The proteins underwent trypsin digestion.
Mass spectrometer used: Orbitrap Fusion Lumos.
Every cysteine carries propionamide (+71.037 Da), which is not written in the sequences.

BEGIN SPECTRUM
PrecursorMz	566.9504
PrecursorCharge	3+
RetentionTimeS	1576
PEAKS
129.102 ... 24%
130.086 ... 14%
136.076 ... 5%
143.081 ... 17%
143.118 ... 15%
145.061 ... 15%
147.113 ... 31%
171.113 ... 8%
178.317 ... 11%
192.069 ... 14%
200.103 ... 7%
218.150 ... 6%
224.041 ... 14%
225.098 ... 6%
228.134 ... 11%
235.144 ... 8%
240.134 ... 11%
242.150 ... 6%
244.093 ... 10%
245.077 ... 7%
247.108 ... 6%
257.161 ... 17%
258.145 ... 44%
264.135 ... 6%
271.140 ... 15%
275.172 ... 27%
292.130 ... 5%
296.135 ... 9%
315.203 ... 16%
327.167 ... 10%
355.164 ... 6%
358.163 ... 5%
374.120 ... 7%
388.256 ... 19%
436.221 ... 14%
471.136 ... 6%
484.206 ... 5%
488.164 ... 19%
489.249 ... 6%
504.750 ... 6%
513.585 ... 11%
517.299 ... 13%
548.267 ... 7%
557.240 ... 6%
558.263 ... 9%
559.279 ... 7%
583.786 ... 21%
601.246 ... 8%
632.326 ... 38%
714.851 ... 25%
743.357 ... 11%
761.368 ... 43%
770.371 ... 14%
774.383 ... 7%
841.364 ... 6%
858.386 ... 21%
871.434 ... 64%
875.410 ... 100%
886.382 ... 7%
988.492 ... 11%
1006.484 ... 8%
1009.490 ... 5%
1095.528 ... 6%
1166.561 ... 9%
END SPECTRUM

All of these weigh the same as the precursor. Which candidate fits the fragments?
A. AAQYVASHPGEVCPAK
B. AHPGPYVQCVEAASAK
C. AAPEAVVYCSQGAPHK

Candidate A: AAQYVASHPGEVCPAK.

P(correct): 0.99
Labelled peaks: 129.10 -> y1-H2O; 130.09 -> y1-NH3; 136.08 -> immonium Y; 143.08 -> b2; 147.11 -> y1; 218.15 -> y2; 240.13 -> int. VAS-H2O; 258.15 -> int. VAS; 271.14 -> b3; 296.14 -> int. ASH; 315.20 -> y3; 436.22 -> y8++; 489.25 -> y4; 504.75 -> y9++; 548.27 -> y10++; 557.24 -> int. PGEVC; 583.79 -> y11++; 714.85 -> y13++; 770.37 -> y14-NH3++; 774.38 -> y7; 871.43 -> y8; 1095.53 -> y10; 1166.56 -> y11